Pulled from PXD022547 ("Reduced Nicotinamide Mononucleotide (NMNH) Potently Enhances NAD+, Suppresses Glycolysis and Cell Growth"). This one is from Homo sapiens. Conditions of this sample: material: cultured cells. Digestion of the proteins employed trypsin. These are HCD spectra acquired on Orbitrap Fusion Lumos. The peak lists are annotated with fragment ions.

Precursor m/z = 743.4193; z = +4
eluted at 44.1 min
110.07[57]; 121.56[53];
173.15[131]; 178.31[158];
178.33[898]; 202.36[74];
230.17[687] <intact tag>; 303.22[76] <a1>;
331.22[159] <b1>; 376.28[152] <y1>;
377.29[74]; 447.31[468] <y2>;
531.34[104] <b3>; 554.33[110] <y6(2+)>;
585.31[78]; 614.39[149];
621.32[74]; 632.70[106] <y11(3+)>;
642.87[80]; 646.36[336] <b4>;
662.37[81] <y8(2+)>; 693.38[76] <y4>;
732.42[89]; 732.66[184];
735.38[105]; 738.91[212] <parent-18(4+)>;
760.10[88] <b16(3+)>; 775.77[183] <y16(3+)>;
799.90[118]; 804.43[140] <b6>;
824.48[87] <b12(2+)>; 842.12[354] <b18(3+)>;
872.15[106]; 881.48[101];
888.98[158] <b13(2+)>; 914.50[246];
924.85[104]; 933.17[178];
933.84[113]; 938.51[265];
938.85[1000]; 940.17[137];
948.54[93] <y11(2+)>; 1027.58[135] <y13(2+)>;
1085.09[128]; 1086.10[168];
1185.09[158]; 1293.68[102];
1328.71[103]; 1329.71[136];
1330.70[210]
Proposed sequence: (tmt)-TISDGTISASK(tmt)QESGK(tmt)MDAK(tmt)
Match confidence: confident
PTMs: a TMT 6/10/11-plex tag on the N-terminus, a TMT 6/10/11-plex tag on K11, a TMT 6/10/11-plex tag on K16 and a TMT 6/10/11-plex tag on K20
Elemental formula: C115[13C]16H224N28[15N]4O42S
Calculated monoisotopic mass: 2969.6515 Da
Precursor mass error: -1.1 ppm
Matched intensity: 41%
Cleavages seen: 12 of 19
Protein: Formin-binding protein 1-like (FNBP1L, Q5T0N5)
Protein positions: 293-312
Residues the ladder does not order: I2-S3, G5-T6, S8-A9, S10-Q12, G15-K16, M17-D18